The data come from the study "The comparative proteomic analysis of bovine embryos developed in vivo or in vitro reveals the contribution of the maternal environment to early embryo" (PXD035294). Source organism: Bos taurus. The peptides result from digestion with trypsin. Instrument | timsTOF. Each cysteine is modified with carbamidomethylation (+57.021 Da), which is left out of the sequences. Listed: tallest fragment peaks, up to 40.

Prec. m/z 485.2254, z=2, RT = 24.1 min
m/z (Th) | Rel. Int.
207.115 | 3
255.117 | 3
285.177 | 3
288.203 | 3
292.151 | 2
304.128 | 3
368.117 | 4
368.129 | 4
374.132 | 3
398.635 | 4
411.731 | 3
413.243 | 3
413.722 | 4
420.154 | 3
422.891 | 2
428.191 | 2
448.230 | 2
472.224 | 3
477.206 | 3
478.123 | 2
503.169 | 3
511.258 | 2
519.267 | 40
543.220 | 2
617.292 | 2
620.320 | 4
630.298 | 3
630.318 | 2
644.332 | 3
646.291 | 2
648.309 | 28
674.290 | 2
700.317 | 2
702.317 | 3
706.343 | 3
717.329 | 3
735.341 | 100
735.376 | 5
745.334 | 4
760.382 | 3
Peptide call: SFSEACLR (very strong)
Modified residues: only the fixed ones
Molecular formula: C40H64N12O14S
Share of listed intensity explained: 66%
Protein match: Cyclin-G1 (CCNI2, E1BC90)
Position in protein: 55-62
Taxon: Bos taurus
Observed mass: 968.436 Da
Assignments: y2 (288.203), b3-H2O (304.128), y3 (448.230), y4 (519.267), y5-H2O (630.298), y5 (648.309), y6-H2O (717.329), y6 (735.341)